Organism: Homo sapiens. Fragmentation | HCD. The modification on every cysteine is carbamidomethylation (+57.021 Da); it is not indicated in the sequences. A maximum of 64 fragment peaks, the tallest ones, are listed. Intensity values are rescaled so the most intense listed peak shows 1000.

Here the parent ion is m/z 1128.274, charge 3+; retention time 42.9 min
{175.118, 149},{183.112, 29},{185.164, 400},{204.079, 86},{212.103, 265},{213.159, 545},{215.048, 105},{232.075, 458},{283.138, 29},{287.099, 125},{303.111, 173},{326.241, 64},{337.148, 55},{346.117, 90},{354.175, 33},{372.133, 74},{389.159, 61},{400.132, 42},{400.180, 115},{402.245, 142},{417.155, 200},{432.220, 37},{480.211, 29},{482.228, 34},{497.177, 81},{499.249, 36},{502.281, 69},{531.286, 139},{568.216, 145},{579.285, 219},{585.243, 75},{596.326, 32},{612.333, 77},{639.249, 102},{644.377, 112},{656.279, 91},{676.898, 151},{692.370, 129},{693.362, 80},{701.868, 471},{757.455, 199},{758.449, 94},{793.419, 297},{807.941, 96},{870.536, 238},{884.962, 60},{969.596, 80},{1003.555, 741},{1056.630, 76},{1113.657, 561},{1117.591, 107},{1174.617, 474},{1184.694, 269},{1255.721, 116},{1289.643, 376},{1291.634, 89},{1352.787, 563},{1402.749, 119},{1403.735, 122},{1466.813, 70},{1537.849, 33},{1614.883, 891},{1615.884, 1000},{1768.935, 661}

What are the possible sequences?
VLFLKDCVGPEVEKACANPAAGSVILLENLR
Match probability: 90%

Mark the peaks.
mz,ion
175.118,y1
185.164,a2
204.079,int(AC-CO)
212.103,int(NP)
213.159,b2
232.075,int(AC)
283.138,int(ANP)
303.111,int(ACA)
326.241,int(VIL)
346.117,int(CAN)
354.175,int(ANPA)
402.245,y3
417.155,int(ACAN)
531.286,y4
644.377,y5
676.898,y13++
757.455,y6
807.941,b14++
870.536,y7
884.962,y17++
969.596,y8
1056.630,y9
1113.657,y10
1184.694,y11
1255.721,y12
1352.787,y13
1466.813,y14
1537.849,y15
1614.883,b14
1615.884,b14 isotope
1768.935,y17

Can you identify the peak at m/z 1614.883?
At m/z 1614.883 the ion is b14, which denotes the first 14 residues (VLFLKDCVGPEVEK), charge 1+.

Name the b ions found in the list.
b2 and b14.

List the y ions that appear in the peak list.
y1, y3, y4, y5, y6, y7, y8, y9, y10, y11, y12, y13, y14, y15 and y17.